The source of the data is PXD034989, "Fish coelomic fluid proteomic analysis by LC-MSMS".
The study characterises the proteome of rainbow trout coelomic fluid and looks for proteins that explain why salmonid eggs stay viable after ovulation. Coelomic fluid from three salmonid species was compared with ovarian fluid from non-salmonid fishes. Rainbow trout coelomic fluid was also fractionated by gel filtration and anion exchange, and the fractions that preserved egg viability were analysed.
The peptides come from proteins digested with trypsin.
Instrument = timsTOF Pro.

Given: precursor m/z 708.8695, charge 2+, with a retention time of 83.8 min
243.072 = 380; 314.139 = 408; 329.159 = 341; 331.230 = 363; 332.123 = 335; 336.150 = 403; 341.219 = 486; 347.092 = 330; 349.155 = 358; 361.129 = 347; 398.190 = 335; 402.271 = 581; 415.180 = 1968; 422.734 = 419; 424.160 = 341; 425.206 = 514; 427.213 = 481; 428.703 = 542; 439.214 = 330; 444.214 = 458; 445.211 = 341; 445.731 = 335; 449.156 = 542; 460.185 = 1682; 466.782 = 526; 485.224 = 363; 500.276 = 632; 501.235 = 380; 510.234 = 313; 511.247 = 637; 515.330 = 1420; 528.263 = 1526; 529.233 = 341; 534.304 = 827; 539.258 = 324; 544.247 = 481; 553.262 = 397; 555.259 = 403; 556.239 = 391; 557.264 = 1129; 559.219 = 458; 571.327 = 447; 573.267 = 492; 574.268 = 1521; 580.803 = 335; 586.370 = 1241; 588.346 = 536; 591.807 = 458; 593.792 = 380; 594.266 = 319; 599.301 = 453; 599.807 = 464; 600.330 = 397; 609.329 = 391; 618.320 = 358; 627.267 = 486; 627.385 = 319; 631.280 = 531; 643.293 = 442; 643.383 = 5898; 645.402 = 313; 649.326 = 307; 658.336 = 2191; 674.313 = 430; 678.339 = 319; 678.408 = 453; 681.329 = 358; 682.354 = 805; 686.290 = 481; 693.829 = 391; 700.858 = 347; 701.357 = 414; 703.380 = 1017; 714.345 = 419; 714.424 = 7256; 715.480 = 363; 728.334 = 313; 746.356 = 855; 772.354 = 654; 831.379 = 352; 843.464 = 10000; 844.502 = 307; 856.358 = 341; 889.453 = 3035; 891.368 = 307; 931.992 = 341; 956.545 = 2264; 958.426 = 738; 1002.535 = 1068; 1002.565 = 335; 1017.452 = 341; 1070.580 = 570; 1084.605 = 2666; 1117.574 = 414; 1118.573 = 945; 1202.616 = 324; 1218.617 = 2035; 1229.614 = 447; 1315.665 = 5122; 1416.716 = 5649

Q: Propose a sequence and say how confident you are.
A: TPTDLWDWAALK (confidence 90%)

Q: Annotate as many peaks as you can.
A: [(331.230, "y3"), (402.271, "y4"), (588.346, "y5"), (703.380, "y6"), (889.453, "y7"), (1002.535, "y8"), (1117.574, "y9"), (1218.617, "y10"), (1315.665, "y11"), (658.336, "y11^2+"), (415.180, "b4"), (528.263, "b5"), (714.345, "b6"), (571.327, "y5-NH3"), (649.326, "y11-H2O^2+"), (1416.716, "p"), (329.159, "internal-WAA")]
Apparently also in the isolation window: EAMQLEAGAGVAIR [z=2] - b4 460.185, y5 515.330, b5 573.267, y7 643.383, y8 714.424, y9 843.464, y10 956.545, b10 958.426, y11 1084.605